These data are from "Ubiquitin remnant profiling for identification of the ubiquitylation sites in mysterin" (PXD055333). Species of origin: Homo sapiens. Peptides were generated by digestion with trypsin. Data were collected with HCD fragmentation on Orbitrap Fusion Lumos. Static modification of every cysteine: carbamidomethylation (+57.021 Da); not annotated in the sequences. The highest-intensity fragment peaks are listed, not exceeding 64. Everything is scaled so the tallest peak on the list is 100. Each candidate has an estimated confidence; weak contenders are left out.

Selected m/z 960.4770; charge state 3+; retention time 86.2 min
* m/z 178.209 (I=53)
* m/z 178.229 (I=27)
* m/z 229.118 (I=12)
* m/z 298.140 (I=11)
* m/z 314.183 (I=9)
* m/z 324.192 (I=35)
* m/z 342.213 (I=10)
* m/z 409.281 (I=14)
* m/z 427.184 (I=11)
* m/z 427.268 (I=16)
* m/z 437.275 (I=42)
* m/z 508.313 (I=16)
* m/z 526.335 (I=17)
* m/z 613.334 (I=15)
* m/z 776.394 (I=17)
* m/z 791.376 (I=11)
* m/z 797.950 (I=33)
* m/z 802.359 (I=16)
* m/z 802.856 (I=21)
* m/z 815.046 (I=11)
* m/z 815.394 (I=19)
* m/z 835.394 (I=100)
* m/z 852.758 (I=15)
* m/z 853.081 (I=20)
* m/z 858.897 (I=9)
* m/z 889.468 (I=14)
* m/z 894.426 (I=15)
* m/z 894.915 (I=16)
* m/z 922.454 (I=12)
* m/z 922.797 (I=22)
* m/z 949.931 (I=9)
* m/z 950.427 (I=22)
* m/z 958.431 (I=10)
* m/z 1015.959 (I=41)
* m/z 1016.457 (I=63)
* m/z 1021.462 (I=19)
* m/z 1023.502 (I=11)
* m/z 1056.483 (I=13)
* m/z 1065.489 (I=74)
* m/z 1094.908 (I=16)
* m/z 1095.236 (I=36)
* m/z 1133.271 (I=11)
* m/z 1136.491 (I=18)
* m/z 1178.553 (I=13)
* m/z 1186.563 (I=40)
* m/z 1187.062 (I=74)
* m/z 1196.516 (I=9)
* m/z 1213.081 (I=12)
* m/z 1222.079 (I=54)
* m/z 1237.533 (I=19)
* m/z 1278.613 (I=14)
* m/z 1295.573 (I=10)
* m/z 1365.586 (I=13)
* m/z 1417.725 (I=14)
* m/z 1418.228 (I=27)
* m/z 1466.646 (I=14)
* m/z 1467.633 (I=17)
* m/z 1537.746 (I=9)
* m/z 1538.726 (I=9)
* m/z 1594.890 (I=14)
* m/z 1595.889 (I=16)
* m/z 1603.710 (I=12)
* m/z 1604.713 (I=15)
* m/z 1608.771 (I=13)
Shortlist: {"[-17.0265]-QIVLAK[+114.0429]VDQALHTQTDADPAEEYAR": "99%"}
Elemental formula: C124H195N35O44; Theoretical neutral mass: 2878.4097 Da; Error: -0.2 ppm; Share of listed intensity explained: 63%; Cleavages seen: 16 of 24; From protein: Thimet oligopeptidase (THOP1, P52888); Position in protein: 554-578; Taxon: Homo sapiens
Annotation:
835.394 → y_7
950.427 → y_8
1021.462 → y_9
1136.491 → y_10
1237.533 → y_11
1365.586 → y_12
1466.646 → y_13
1603.710 → y_14
802.359 → y_14^2
858.897 → y_15^2
894.426 → y_16^2
958.431 → y_17^2
1015.959 → y_18^2
1065.489 → y_19^2
1186.563 → y_20^2
1222.079 → y_21^2
1278.613 → y_22^2
324.192 → b_3
437.275 → b_4
508.313 → b_5
949.931 → y_17-NH3^2
1056.483 → y_19-H2O^2
1213.081 → y_21-H2O^2
409.281 → a_4
298.140 → int. PAE
314.183 → int. AK[+114.0429]
342.213 → int. K[+114.0429]V
427.184 → int. PAEE
427.268 → int. LAK[+114.0429]
526.335 → int. VLAK[+114.0429]
802.856 → y_14^2 iso1
1016.457 → y_18^2 iso1
1187.062 → y_20^2 iso1
1604.713 → y_14 iso1